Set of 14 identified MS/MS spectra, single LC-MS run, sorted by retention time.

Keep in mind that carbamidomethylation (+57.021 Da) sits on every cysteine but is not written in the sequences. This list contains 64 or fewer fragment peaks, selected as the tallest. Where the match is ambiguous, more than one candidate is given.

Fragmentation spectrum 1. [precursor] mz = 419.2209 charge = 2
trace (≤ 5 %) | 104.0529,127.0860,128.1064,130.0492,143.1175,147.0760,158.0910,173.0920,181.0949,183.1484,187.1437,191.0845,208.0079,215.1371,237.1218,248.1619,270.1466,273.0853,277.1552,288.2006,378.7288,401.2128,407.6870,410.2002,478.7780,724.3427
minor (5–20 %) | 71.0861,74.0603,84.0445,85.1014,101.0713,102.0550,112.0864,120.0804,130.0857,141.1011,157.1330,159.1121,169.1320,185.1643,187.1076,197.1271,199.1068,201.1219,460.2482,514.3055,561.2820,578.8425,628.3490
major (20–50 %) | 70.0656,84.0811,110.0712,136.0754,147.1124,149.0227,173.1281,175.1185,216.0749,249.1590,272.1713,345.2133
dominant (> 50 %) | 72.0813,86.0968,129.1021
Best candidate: IYTDPTK
Conf.: 99%
Ion assignments:
- imm L/I, 86.10
- y1-H2O, 129.10
- imm Y, 136.08
- y1, 147.11
- y3, 345.21
- imm K-NH3, 84.08
- imm P, 70.07
- a2, 249.16
- y1-NH3, 130.09
- y5, 561.28
- imm T, 74.06
- y4, 460.25
- y2, 248.16
- b2, 277.16
- y6, 724.34

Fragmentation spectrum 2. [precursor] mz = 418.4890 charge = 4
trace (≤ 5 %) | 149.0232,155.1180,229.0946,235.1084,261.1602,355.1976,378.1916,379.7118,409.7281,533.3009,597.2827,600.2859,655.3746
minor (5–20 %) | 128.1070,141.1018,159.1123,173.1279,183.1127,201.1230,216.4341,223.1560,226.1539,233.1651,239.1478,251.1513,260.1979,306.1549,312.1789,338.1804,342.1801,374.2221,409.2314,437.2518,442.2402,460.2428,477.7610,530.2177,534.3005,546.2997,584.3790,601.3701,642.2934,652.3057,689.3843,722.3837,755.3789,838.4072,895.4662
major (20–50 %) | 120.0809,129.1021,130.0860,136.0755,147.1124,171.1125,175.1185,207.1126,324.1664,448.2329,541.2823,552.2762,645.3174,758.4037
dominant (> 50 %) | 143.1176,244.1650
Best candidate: KAYGLALAKLGHASDR
Conf.: 90%
Ion assignments:
- imm Y, 136.08
- y1, 175.12
- y6, 642.29
- y9^2, 477.76
- y10^2, 534.30
- b2-NH3, 183.11
- y7, 755.38
- y8^2, 442.24
- y7^2, 378.19

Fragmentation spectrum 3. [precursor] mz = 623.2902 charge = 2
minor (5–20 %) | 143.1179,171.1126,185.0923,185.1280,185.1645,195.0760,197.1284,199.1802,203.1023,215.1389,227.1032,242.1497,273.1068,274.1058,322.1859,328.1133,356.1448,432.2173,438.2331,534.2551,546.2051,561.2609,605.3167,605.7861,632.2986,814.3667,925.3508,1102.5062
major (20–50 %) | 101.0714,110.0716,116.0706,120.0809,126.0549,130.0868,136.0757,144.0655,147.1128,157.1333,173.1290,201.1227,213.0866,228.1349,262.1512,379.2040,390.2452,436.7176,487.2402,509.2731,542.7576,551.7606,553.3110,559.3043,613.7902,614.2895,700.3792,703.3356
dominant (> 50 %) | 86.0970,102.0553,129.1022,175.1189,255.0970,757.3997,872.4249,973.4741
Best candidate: (+42.01)-TETDGFYKSR
Conf.: 99%
Ion assignments:
- b2-H2O, 255.10
- y6, 757.40
- y1, 175.12
- y7, 872.42
- y8, 973.47
- imm E, 102.06
- y4, 553.31
- y6^2, 379.20
- y8^2, 487.24
- precursor-H2O^2, 614.29
- imm Y, 136.08
- y2, 262.15
- y9-H2O^2, 542.76
- imm F, 120.08
- y3, 390.25
- y7^2, 436.72
- y9^2, 551.76
- b1, 144.07
- y5, 700.38
- a1, 116.07
- y9, 1102.51
- b2, 273.11
- b5, 546.21
- int(TDG), 274.11
- b3-H2O, 356.14
Looks chimeric with: VDAHEEDELQAAEEQR [z=3] - y3 432.22, y4 561.26, y5 632.30, y6 703.34, b8 925.35

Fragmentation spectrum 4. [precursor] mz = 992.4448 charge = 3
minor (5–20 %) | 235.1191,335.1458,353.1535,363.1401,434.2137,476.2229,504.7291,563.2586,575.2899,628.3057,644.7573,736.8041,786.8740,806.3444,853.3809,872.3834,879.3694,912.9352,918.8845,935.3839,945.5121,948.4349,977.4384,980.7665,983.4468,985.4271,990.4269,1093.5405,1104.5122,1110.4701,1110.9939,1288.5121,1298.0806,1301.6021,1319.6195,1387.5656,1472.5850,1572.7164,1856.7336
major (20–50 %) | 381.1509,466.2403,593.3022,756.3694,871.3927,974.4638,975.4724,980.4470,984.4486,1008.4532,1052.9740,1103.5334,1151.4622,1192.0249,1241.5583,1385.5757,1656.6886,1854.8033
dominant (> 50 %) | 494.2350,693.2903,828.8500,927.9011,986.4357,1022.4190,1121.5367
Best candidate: EGGHIVYDHLPTPSSPHESENEECVR
Conf.: 99%
Ion assignments:
- y16^2, 927.90
- precursor-H2O^3, 986.44
- b10, 1121.54
- y14^2, 828.85
- y11^2, 693.29
- y8, 1022.42
- b5, 494.24
- b4, 381.15
- y11, 1385.58
- y9, 1151.46
- y21^2, 1241.56
- y16, 1854.80
- b6, 593.30
- y20^2, 1192.02
- b9, 1008.45
- y17^2, 984.45
- b8, 871.39
- y14, 1656.69
- y18^2, 1052.97
- b7, 756.37
- a5, 466.24
- b10-H2O, 1103.53
- y6, 806.34
- a10, 1093.54
- y22^2, 1298.08
- y10^2, 644.76
- a4, 353.15
- b8-H2O, 853.38
- b12, 1319.62
- b9^2, 504.73
- y19^2, 1110.47
- b4-H2O, 363.14
- b6-H2O, 575.29
- y16-H2O^2, 918.88
- y10, 1288.51
- b5-H2O, 476.22
- y12, 1472.59
- y12^2, 736.80
- y7, 935.38
- b9-H2O, 990.43
- b15-H2O, 1572.72
- y3, 434.21
- y15^2, 879.37
- int(PH), 235.12
- b17^2, 912.94
- y4, 563.26
- b15-H2O^2, 786.87

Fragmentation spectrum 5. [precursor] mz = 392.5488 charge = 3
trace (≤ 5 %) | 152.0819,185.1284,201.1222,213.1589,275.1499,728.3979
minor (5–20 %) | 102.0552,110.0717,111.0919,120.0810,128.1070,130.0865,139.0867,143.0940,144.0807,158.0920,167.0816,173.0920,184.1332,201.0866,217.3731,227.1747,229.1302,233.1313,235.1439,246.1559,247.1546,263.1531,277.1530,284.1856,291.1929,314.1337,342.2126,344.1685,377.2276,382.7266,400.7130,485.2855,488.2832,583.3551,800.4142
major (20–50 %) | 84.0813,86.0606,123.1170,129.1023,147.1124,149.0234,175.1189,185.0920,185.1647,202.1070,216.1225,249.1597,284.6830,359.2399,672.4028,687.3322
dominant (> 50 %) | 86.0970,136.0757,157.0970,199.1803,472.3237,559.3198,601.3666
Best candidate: LYVIGGNHFR
Conf.: 90%
Ion assignments:
- imm L/I, 86.10
- imm Y, 136.08
- y1, 175.12
- y6, 687.33
- a2, 249.16
- imm F, 120.08
- y6^2, 344.17
- y7, 800.41
- imm H, 110.07
- b2, 277.15
- y7^2, 400.71
- y1-NH3, 158.09
Looks chimeric with: SPELLAR [z=2] - b2 185.09, y2 246.16, b3 314.13, y3 359.24, y4 472.32, y5 601.37

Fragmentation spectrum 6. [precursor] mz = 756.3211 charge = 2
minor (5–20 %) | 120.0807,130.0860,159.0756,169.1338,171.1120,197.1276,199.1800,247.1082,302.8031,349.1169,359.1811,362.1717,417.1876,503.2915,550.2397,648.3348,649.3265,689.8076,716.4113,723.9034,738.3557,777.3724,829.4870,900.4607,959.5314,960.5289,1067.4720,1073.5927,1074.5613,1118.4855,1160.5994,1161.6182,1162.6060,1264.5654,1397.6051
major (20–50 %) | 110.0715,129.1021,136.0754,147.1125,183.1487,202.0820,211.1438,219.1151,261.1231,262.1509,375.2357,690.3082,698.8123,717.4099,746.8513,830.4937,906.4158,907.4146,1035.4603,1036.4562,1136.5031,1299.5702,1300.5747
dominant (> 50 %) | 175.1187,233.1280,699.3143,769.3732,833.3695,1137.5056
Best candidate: ASNGDSFPWNNM(+15.99)R
Conf.: 90%
Ion assignments:
- y6, 833.37
- y6-CH4SO, 769.37
- y1, 175.12
- imm F, 120.08
- y6^2, 417.19
- y8, 1067.47
- y4, 550.24
- b2, 159.08

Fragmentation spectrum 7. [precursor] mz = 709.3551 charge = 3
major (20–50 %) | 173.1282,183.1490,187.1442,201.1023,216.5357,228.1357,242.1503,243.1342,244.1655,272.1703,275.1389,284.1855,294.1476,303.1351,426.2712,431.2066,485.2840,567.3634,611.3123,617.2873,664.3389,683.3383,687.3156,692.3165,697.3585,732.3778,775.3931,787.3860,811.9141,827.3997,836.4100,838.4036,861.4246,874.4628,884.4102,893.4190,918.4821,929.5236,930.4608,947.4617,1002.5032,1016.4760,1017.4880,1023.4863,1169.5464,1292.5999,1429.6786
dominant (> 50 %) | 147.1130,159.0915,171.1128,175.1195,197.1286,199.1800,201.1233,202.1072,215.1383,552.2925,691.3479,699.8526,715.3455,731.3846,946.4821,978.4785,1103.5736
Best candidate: GIGIENIHYLNDGLWHM(+15.99)K
Conf.: 99%
Ion assignments:
- y16^2, 978.48
- y1, 147.11
- b2, 171.11
- imm W, 159.09
- y16-CH4SO^2, 946.48
- y11^2, 715.35
- b3, 228.14
- y14^2, 893.42
- y7-H2O, 884.41
- y8 M+1, 1017.49
- y8, 1016.48
- y3, 431.21
- y11-CH4SO^2, 683.34
- y6, 787.39
- y14-CH4SO^2, 861.42
- y11, 1429.68
- y4, 617.29
- y2, 294.15
- y10, 1292.60

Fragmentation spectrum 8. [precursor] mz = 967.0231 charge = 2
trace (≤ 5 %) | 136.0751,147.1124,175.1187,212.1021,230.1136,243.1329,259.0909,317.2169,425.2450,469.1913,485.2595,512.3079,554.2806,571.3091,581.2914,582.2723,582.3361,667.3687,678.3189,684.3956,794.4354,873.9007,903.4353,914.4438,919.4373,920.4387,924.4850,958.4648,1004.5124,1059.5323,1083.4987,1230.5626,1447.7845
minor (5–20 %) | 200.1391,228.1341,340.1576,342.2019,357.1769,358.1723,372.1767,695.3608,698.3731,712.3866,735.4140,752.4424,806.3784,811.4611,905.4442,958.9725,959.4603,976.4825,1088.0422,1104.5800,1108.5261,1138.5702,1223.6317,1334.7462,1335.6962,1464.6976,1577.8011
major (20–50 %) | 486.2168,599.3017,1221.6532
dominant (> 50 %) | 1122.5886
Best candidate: NLEELLVPTGDGIHQVAK
Conf.: 99%
Ion assignments:
- y11, 1122.59
- b5, 599.30
- y12, 1221.65
- b4, 486.22
- b6, 712.39
- b2, 228.13
- y13, 1334.75
- int(LEE), 372.18
- y7, 752.44
- b3, 357.18
- b6-NH3, 695.36
- y7-NH3, 735.41
- a2, 200.14
- y11-H2O, 1104.58
- b7, 811.46
- y5, 582.34
- b5-NH3, 582.27
- int(LEEL), 485.26
- y1, 147.11
- a5, 571.31
- int(EE), 259.09
- int(LE), 243.13
- a6, 684.40
- b7-NH3, 794.44
- y3, 317.22
- b4-NH3, 469.19
- y9, 924.49
- b5-H2O, 581.29

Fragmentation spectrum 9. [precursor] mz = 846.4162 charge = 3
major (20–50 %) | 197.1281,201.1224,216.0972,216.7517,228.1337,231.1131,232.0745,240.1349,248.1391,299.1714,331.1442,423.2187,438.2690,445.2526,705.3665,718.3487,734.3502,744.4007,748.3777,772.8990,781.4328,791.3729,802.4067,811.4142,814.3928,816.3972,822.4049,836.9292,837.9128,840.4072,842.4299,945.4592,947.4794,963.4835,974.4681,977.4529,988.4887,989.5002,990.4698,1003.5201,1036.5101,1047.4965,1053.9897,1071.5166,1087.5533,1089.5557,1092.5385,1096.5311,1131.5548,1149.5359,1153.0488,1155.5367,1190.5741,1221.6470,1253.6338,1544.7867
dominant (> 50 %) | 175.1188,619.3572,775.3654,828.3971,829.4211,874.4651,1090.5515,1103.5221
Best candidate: QFASQANM(+15.99)VGPWIQTKMEEIGR
Conf.: 90%
Ion assignments:
- y1, 175.12
- precursor-H2O^3, 840.41
- y13^2, 772.90
- y6, 734.35
- y8, 963.48
- y20^2, 1131.55
- y13, 1544.79
- y17^2, 988.49
- a2, 248.14

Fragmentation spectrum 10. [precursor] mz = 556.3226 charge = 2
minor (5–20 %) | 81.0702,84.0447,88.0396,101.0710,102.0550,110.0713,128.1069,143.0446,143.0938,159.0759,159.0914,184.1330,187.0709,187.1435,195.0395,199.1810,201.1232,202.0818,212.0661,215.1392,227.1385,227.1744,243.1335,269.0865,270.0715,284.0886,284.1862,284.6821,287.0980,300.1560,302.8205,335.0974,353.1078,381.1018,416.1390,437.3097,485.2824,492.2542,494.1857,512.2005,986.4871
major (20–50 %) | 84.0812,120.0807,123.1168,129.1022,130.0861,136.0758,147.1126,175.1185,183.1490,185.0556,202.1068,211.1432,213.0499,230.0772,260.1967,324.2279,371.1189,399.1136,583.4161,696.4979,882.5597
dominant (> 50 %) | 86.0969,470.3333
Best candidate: DNGELLPILK
Conf.: 99%
Ion assignments:
- imm L/I, 86.10
- y4, 470.33
- y1, 147.11
- b2, 230.08
- y5, 583.42
- y6, 696.50
- y1-H2O, 129.10
- imm K-NH3, 84.08
- y2, 260.20
- int(LLP), 324.23
- int(LP), 211.14
- int(LP-CO), 183.15
- y1-NH3, 130.09
- y8, 882.56
- b4-NH3, 399.11
- b2-NH3, 213.05
- a1, 88.04
- int(EL-CO), 215.14
- int(EL), 243.13
- b3, 287.10
- a2, 202.08
- b2-H2O, 212.07
- int(GE), 187.07
- imm E, 102.06
- int(GE-CO), 159.08
- imm E-H2O, 84.04
- int(GEL), 300.16
- b5-NH3, 512.20
- b4, 416.14
- int(LL-CO), 199.18
- b3-NH3, 270.07
- b3-H2O, 269.09
- int(LLPI), 437.31
- int(LL), 227.17

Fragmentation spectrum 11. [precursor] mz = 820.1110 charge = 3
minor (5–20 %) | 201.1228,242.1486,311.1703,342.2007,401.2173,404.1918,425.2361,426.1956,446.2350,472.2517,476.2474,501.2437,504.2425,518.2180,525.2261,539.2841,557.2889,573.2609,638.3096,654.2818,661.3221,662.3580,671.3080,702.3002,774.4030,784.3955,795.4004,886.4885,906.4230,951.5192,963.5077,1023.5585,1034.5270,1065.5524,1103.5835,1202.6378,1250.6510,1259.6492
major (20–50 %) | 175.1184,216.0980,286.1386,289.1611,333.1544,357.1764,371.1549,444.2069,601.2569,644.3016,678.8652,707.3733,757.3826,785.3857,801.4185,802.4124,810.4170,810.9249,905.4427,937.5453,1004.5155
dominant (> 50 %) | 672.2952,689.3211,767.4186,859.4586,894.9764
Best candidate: NTLDLIAPSPADVQHWVQGLRK
Conf.: 90%
Ion assignments:
- y15^2, 859.46
- y16^2, 894.98
- y13^2, 767.42
- y14-NH3^2, 802.41
- int(ADV), 286.14
- y14^2, 810.92
- b4, 444.21
- int(SPAD), 371.15
- b2, 216.10
- y17^2, 951.52
- b4-H2O, 426.20
- b5, 557.29
- b5-H2O, 539.28
- b3-H2O, 311.17
- int(LDL), 342.20

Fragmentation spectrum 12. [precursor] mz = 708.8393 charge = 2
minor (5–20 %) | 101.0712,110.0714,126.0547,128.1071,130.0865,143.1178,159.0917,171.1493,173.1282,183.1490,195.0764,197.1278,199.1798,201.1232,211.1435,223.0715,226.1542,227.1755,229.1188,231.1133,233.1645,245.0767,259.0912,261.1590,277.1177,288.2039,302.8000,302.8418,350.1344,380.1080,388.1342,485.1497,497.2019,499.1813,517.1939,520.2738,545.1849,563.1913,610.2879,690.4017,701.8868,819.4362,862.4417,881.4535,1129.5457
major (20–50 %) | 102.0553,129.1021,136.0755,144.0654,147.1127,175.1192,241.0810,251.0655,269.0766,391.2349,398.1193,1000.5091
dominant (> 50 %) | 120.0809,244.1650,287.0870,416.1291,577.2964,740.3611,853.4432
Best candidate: (-17.03)-QEEDLETMAVLR
Conf.: 90%
Ion assignments:
- imm E, 102.06
- b2, 241.08
- y1, 175.12
- y6, 690.40
- b2-H2O, 223.07
- y7, 819.44
- b4, 485.15
- imm Q, 101.07
- y2, 288.20

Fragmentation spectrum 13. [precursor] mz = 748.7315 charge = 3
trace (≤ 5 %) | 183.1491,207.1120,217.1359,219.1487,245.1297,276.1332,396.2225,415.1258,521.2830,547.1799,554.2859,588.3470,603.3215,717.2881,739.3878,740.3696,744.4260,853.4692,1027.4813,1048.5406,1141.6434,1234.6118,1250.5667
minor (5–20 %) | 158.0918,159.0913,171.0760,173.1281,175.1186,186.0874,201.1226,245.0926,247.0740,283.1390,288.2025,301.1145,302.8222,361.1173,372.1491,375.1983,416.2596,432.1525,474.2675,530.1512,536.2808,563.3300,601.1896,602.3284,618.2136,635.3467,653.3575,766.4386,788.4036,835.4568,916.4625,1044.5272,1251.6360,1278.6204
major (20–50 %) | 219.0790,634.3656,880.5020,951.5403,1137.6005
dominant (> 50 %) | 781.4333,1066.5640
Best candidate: SLPGQLGTVISFQQWQVAER
Conf.: 99%
Ion assignments:
- y6, 788.40
- y1, 175.12
- y7, 916.46
- a2, 173.13
- y5, 602.33
- y10, 1278.62
- int(PGQ), 283.14
- y4, 474.27
- y3, 375.20
- imm W, 159.09
- y8, 1044.53
- y1-NH3, 158.09
- b7-H2O, 635.35
- b9-H2O, 835.46
- b2, 201.12
- b7, 653.36
- int(LPGQ), 396.22
- b9, 853.47
- y8-NH3, 1027.48
Looks chimeric with: DMNADAVFAFQLR [z=2] - b2 247.07, y2 288.20, b3 361.12, y3 416.26, b4 432.15, b5 547.18, y4 563.33, b6 618.21, y5 634.37, b7 717.29, y6 781.43, y7 880.50, y8 951.54, y9 1066.56, y10 1137.60

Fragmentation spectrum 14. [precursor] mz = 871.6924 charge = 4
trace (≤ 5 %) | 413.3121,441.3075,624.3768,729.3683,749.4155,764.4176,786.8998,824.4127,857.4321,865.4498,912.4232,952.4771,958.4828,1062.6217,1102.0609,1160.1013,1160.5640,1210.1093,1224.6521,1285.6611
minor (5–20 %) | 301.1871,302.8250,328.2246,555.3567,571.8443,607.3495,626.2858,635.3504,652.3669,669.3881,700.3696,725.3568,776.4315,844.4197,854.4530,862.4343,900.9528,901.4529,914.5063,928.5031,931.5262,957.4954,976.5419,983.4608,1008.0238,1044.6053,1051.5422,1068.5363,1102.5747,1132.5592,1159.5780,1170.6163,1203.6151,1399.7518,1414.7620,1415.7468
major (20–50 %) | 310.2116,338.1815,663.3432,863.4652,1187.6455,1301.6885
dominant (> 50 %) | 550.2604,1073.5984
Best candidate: VTDYFVVAGLTDTSTLLDQEINRTDTNSIGPK
Conf.: 90%
Ion assignments:
- y16^2 M+1, 901.45
- y15^2, 844.42
- y19^2, 1051.54
- y21^2, 1159.58
- y16^2, 900.95
- y18^2, 1008.02
- y3, 301.19
- y17^2, 957.50
- b5, 626.29
- b6, 725.36
- y22^2, 1210.11
- y20^2, 1102.06
- y14^2, 786.90
- b9, 952.48
- b7, 824.41
Looks chimeric with: LTLLNNPLSIIPDYR [z=2] - b3 328.22, y2 338.18, b4 441.31, y4 550.26, y5 663.34, b6 669.39, y6 776.43, y7 863.47, y8 976.54, y9 1073.60, y10 1187.65, y11 1301.69, y12 1414.76

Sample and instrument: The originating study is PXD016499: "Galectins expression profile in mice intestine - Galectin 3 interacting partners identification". The specimen is from Mus musculus. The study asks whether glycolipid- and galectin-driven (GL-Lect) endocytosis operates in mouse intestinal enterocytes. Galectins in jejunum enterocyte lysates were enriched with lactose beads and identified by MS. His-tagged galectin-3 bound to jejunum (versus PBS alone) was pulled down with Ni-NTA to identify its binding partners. Recorded for this sample: strain: C57BL/6; material: jejunum enterocytes. For digestion, trypsin was used. The spectra were recorded with HCD fragmentation.